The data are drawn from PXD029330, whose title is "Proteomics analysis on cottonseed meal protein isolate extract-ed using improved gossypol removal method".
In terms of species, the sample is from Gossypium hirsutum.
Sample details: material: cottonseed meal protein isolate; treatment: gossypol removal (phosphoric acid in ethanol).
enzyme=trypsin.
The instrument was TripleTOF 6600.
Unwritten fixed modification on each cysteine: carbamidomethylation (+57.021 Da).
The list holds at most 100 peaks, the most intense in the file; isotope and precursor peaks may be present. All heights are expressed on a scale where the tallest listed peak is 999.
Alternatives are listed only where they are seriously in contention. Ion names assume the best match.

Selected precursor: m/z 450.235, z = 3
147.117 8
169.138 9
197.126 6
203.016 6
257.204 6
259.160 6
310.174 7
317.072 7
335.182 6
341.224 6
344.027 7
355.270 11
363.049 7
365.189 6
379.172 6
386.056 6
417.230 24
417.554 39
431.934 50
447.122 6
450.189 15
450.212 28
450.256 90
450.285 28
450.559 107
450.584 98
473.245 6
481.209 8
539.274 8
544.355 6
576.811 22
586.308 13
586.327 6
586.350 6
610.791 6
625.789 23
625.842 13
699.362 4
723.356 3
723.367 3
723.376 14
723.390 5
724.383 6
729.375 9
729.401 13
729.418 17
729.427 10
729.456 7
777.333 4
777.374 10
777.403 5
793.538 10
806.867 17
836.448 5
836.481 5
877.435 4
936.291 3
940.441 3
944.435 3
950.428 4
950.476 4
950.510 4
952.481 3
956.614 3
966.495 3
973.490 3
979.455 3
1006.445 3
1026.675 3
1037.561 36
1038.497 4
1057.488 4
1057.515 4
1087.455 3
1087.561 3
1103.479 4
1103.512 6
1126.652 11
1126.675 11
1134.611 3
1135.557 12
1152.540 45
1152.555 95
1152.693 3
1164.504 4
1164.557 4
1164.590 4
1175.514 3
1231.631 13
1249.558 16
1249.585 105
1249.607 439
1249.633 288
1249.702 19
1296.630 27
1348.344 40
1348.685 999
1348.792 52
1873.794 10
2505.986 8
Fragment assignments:
310.174 y2 +YK
473.245 y3 +Y
586.327 y4 +L
723.376 y5 +H
836.481 y6 +L
950.510 y7 +N
1037.561 y8 +S
1152.555 y9 +D
1249.633 y10 +P
197.126 b2 +VP
1135.557 y9-NH3
1231.631 y10-H2O
1348.685 p
724.383 y5 M+1
Likeliest peptide: VPDSNLHLYYK, probable, 90%
Calculated mass: 1347.6823 Da
Matched intensity: 47%
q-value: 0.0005
Neutral mass: 1347.683 Da
Order taken from the database: Y10-K11